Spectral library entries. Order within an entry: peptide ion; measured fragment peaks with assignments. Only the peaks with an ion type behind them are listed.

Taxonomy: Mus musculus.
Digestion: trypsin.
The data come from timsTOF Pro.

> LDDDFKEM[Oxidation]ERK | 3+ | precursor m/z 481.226
(303.217, 21) <y2>;
(346.087, 54) <internal-DDD>;
(432.255, 18) <y3>;
(493.155, 16) <internal-DDDF>;
(541.253, 15) <y8-NH3²⁺>;
(579.287, 62) <y4>;
(644.336, 120) <y5-CH4SO>;
(648.284, 24) <b10²⁺>;
(690.318, 21) <y5-H2O>;
(691.309, 12) <y5-NH3>;
(708.333, 145) <y5>;
(772.431, 61) <y6-CH4SO>;
(836.426, 102) <y6>;
(983.505, 238) <y7>;
(1034.522, 43) <y8-CH4SO>;
(1098.522, 145) <y8>;
(1149.557, 134) <y9-CH4SO>;
(1196.536, 43) <y9-NH3>;
(1213.546, 376) <y9>;
(1264.578, 400) <y10-CH4SO>;
(1310.572, 150) <y10-H2O>;
(1328.576, 999) <y10>
Confidence in the match: almost certain, 99%

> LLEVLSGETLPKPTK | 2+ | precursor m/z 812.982
(342.201, 14) <internal-LEV>;
(345.214, 47) <y3>;
(356.218, 81) <b3>;
(424.252, 11) <internal-PKPT>;
(427.291, 26) <a4>;
(455.285, 89) <b4>;
(540.376, 21) <a5>;
(568.371, 42) <b5>;
(570.362, 126) <y5>;
(655.400, 23) <b6>;
(683.444, 34) <y6>;
(784.490, 55) <y7>;
(841.465, 14) <b8>;
(913.533, 14) <y8>;
(924.507, 29) <b9-H2O>;
(942.514, 14) <b9>;
(970.559, 114) <y9>;
(1037.588, 24) <b10-H2O>;
(1039.584, 17) <y10-H2O>;
(1055.604, 21) <b10>;
(1057.587, 201) <y10>;
(1170.676, 114) <y11>;
(1269.742, 76) <y12>;
(1380.775, 17) <y13-H2O>;
(1398.776, 105) <y13>;
(1511.874, 50) <y14>;
(1624.948, 999) <p>
Confidence in the match: almost certain, 99%

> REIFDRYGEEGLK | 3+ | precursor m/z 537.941
(260.197, 16) <y2>;
(546.299, 15) <b4>;
(661.331, 47) <b5>;
(1138.568, 55) <a9>;
(1166.560, 70) <b9>;
(1267.610, 53) <a10>;
(1295.604, 71) <b10>;
(1324.638, 57) <a11>;
(1335.598, 40) <b11-NH3>;
(1352.624, 255) <b11>;
(1437.708, 293) <y12-H2O>;
(1465.700, 222) <b12>;
(1611.812, 999) <p>
Confidence in the match: highly likely, 95%